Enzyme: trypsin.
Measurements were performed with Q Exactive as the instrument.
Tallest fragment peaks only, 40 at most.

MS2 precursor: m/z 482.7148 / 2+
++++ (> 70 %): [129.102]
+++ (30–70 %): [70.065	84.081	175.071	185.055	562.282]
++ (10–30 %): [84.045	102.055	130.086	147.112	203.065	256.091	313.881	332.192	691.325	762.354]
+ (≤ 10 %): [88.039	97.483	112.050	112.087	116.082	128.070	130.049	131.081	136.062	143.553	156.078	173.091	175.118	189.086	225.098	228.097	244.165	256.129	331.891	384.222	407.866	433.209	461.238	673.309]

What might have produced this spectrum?
1. DSAETEGQK	99%

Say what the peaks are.
129.102 -> y1-18; 84.081 -> imm. K-17; 562.282 -> y5; 175.071 -> a2; 185.055 -> b2-18; 691.325 -> y6; 762.354 -> y7; 256.091 -> b3-18; 147.112 -> y1; 203.065 -> b2; 332.192 -> y3; 130.086 -> y1-17; 84.045 -> imm. E-18; 102.055 -> imm. E; 88.039 -> a1; 673.309 -> y6-18; 461.238 -> y4